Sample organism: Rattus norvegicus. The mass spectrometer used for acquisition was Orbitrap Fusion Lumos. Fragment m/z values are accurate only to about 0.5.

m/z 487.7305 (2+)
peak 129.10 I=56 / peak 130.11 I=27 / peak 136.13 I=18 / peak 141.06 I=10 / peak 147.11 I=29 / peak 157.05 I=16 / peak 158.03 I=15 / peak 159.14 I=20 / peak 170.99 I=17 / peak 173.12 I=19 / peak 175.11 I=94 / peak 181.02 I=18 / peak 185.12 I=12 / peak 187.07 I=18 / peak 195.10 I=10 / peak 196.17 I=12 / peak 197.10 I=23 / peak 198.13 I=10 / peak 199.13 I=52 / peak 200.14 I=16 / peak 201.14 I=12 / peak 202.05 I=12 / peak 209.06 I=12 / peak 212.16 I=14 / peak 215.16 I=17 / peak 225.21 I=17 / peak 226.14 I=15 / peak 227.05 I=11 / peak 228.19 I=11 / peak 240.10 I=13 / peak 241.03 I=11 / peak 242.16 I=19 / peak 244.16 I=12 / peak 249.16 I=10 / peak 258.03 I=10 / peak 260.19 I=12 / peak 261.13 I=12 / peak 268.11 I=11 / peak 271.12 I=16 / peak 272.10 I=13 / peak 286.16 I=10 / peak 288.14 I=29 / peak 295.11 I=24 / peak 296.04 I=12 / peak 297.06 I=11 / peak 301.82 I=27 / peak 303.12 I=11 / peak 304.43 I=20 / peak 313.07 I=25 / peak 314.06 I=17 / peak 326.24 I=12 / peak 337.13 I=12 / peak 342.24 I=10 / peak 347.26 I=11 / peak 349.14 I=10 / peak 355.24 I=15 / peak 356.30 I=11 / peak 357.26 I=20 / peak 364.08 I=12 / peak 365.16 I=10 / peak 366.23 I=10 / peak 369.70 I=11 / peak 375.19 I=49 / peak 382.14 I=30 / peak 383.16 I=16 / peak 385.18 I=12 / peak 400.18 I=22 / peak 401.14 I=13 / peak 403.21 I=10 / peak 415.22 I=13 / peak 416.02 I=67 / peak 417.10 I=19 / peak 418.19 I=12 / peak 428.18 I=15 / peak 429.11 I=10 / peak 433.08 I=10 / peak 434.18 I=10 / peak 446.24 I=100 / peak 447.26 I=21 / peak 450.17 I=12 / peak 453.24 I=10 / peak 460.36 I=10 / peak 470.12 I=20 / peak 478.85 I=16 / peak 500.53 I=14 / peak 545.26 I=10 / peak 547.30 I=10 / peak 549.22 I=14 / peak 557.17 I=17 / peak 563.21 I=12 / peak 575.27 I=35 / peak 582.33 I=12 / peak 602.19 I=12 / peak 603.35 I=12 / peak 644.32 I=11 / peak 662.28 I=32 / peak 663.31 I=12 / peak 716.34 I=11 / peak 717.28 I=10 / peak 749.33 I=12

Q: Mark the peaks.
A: 175.11 = y1 +R, 288.14 = y2 +L, 375.19 = y3 +S, 446.24 = y4 +A, 575.27 = y5 +E, 662.28 = y6 +S, 199.13 = b2 +(pyro)-QS, 313.07 = b3 +N, 400.18 = b4 +S, 157.05 = y1-18, 181.02 = b2-18, 295.11 = b3-18, 382.14 = b4-18, 170.99 = a2, 478.85 = parent-18^2, 447.26 = y4+i, 663.31 = y6+i

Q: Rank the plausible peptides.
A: (pyro)-QSNSEASLR (very strong, 99%)

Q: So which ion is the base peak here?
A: That's y4 at m/z 446.24, in other words the last 4 residues (ASLR), charge 1+.

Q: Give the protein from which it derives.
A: Programmed cell death 6-interacting protein (Pdcd6ip, Q9QZA2), residues 646 to 654.